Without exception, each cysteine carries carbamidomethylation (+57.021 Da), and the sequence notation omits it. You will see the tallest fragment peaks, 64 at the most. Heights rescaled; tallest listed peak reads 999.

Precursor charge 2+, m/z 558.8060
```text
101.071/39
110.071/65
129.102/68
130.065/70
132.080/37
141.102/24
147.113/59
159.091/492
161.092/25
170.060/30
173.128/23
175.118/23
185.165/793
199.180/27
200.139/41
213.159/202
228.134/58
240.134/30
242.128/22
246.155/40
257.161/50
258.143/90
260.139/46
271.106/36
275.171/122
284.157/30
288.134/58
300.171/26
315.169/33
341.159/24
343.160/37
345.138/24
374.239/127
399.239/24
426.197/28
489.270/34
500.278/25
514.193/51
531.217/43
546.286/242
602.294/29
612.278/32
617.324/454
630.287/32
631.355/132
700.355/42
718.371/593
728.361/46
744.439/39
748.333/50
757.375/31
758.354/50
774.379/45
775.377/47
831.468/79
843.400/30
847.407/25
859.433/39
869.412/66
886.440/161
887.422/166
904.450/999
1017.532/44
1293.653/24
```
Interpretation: VIWTAGDVQK [99%]
Theoretical neutral mass: 1115.5975 Da | Share of listed intensity explained: 77% | Precursor neutral mass: 1115.597 Da
Assignments: 147.11 (y1 +K), 275.17 (y2 +Q), 374.24 (y3 +V), 489.27 (y4 +D), 546.29 (y5 +G), 617.32 (y6 +A), 718.37 (y7 +T), 904.45 (y8 +W), 1017.53 (y9 +I), 213.16 (b2 +VI), 399.24 (b3 +W), 129.10 (y1-H2O), 257.16 (y2-H2O), 258.14 (y2-NH3), 700.36 (y7-H2O), 886.44 (y8-H2O), 887.42 (y8-NH3), 185.17 (a2), 200.14 (internal VQ-CO), 228.13 (internal VQ), 260.14 (internal WT-CO), 288.13 (internal WT), 300.17 (internal IW), 343.16 (internal DVQ), 345.14 (internal TAGD), 101.07 (immonium Q), 159.09 (immonium W)

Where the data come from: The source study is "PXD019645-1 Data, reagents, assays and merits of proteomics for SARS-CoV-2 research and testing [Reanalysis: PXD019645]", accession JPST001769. Digestion was done with trypsin. Recorded on Orbitrap Fusion Lumos.